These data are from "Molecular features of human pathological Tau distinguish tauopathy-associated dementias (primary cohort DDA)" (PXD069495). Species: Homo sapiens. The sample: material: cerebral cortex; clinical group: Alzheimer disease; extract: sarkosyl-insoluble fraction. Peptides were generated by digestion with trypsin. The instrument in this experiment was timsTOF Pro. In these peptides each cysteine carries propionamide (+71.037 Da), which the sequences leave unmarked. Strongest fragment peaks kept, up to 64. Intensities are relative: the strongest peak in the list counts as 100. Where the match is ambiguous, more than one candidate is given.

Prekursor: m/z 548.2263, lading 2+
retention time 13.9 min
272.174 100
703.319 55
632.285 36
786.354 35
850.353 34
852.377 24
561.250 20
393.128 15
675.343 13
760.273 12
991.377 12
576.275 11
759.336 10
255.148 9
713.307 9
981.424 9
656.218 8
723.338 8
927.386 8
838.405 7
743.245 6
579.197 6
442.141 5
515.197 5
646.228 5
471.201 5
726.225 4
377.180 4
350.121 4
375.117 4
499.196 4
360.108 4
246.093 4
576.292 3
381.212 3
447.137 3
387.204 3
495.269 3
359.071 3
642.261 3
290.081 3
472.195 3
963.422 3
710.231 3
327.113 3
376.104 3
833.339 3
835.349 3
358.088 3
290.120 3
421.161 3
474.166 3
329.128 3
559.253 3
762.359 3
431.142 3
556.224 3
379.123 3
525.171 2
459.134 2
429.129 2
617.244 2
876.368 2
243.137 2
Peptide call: NMM(ox)AACDPR (very high)
Mass error: +6.7 ppm
Bonds covered: 6 of 8
Precursor neutral mass: 1094.438 Da
Residues whose order the peaks leave open: N1-M2, P8-R9
Peak assignments: 272.174 -> y2, 387.204 -> y3, 561.250 -> y4, 632.285 -> y5, 703.319 -> y6, 850.353 -> y7, 246.093 -> b2, 393.128 -> b3, 255.148 -> y2-NH3, 833.339 -> y7-NH3, 329.128 -> b3-CH4SO, 375.117 -> b3-H2O, 376.104 -> b3-NH3, 447.137 -> b4-NH3, 290.081 -> int. CD, 290.120 -> int. M(ox)AA, 350.121 -> int. MM(ox)A, 421.161 -> int. MM(ox)AA